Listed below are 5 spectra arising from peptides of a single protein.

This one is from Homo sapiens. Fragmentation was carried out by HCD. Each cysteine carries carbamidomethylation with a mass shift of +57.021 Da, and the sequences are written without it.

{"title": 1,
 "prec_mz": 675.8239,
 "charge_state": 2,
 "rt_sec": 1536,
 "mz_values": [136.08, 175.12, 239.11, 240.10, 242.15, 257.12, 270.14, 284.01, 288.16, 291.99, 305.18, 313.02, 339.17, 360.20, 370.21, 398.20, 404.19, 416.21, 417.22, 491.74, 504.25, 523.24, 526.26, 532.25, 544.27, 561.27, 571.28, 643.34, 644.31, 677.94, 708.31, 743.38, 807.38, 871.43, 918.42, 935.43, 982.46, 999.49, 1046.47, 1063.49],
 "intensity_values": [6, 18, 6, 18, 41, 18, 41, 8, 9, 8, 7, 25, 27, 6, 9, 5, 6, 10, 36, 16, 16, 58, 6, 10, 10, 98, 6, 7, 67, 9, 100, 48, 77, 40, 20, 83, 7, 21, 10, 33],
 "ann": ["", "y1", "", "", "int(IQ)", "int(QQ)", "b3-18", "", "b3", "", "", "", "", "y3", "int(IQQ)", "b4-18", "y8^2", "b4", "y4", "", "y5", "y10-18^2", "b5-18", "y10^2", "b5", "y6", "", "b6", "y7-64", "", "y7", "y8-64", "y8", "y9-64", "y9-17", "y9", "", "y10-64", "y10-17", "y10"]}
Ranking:
#1 SSIQQVM(ox)GSGGQR | confident

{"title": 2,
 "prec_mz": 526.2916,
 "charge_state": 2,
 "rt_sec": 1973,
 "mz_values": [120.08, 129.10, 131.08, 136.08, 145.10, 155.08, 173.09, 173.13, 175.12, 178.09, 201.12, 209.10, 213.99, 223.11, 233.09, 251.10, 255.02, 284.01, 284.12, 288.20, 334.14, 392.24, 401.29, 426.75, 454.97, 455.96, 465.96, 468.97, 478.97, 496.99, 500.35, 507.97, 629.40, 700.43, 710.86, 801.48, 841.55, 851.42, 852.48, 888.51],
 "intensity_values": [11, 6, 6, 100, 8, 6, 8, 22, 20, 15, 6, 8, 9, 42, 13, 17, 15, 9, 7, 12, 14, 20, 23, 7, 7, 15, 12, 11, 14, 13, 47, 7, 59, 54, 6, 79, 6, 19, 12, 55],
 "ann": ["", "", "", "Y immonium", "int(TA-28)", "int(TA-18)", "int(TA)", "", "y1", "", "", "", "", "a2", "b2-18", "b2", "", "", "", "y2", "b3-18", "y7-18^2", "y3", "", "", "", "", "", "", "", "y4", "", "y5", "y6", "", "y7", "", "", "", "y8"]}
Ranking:
#1 YSTAEVLLR | confident

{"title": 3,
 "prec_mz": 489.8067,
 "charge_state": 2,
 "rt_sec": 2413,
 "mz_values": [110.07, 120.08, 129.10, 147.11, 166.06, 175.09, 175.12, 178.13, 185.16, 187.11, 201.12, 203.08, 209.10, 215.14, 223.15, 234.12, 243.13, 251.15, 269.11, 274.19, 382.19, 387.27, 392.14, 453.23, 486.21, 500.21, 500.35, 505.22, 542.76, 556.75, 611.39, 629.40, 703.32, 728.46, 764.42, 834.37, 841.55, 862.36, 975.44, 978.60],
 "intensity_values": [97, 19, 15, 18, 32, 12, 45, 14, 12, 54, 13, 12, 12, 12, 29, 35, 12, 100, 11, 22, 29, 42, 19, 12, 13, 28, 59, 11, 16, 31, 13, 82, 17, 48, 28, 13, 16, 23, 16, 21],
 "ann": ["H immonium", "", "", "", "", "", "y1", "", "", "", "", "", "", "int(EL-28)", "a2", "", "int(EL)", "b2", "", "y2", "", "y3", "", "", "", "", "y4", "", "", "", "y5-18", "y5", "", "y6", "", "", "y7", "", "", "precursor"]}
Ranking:
#1 HIVELLVR | confident

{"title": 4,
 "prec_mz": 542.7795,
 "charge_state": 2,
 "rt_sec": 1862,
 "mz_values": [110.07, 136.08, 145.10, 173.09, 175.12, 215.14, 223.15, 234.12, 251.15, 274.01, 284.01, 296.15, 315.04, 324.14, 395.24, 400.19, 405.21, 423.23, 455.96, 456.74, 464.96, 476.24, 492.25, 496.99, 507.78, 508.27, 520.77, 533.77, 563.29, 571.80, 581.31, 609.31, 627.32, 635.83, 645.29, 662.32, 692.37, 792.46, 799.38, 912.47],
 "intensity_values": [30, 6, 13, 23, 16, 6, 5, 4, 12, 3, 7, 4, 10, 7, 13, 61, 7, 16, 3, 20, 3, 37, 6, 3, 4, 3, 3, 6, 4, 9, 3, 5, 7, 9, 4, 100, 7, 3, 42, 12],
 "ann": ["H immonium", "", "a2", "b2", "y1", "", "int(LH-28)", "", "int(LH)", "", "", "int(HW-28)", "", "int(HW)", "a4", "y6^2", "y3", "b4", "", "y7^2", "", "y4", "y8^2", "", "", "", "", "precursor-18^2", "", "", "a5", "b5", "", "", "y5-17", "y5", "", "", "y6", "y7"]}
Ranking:
#1 TALHWATER | confident

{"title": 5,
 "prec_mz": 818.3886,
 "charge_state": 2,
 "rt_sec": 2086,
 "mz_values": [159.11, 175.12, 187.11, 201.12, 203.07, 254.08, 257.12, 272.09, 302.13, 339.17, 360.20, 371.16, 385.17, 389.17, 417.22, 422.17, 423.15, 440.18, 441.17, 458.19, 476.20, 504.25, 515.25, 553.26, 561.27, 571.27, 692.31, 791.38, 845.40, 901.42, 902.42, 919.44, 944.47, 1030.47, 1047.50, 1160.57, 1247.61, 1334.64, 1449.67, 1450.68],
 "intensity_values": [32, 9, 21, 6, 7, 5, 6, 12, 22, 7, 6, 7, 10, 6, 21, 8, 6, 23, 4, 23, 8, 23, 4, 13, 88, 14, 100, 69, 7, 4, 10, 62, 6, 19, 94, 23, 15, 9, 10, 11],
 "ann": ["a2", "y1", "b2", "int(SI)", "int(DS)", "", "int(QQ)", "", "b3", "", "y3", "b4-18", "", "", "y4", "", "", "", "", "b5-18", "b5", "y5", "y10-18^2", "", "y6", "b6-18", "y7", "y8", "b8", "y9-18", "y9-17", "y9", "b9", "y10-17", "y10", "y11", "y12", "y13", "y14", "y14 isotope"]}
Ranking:
#1 SVDSSIQQVMGSGGQR | confident

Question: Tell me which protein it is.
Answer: GA-binding protein subunit beta-2 (GABPB2, Q8TAK5).

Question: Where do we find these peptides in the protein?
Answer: YSTAEVLLR (51-59), HIVELLVR (85-92), TALHWATER (106-114), SVDSSIQQVMGSGGQR (256-271), SSIQQVMGSGGQR (259-271).

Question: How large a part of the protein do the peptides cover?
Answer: 42 of 448 residues (9%).